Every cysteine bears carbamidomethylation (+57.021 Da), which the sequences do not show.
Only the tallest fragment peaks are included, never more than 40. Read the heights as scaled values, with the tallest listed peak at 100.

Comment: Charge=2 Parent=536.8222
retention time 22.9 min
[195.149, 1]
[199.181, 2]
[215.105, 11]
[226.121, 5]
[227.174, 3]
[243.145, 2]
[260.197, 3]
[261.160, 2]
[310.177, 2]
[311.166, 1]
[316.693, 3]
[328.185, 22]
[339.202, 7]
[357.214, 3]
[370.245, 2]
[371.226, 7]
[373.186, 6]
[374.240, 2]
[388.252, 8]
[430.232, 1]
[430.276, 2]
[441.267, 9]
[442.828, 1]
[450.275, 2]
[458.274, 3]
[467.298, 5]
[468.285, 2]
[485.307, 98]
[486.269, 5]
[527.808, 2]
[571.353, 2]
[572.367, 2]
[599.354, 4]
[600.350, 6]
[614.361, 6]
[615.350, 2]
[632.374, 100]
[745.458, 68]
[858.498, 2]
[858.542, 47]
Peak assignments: int LL-CO 199.18, b(2)+ 215.11, int LL 227.17, y(2)+ 260.20, int LF 261.16, b(3)-H2O+ 310.18, y(5)++ 316.69, b(3)+ 328.19, int PQL 339.20, y(3)-H2O+ 370.25, y(3)-NH3+ 371.23, int FPQ 373.19, int LLF 374.24, y(3)+ 388.25, b(4)+ 441.27, y(4)-H2O+ 467.30, y(4)-NH3+ 468.29, y(4)+ 485.31, int LFPQ 486.27, precursor-H2O++ 527.81, y(5)-NH3+ 615.35, y(5)+ 632.37, y(6)+ 745.46, y(7)+ 858.54
Plausible peptides: {"DVLLFPQLK": "high"}
Monoisotopic mass: 1071.6328 Da
Precursor error: -2.8 ppm
Intensity explained: 90%
Bond coverage: 6 of 8
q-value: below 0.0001
Measured neutral mass: 1071.630 Da
Residues whose order the peaks leave open: D1-V2, L8-K9

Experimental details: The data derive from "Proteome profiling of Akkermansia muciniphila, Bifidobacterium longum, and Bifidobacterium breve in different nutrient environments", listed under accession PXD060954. Origin (species): Akkermansia muciniphila ATCC BAA-835. Conditions of this sample: strain: ATCC BAA-835; treatment: monoculture; medium: BHI base medium; material: cell pellet; time: 24 h. Enzymatic digestion was performed using trypsin. Measured on timsTOF Pro.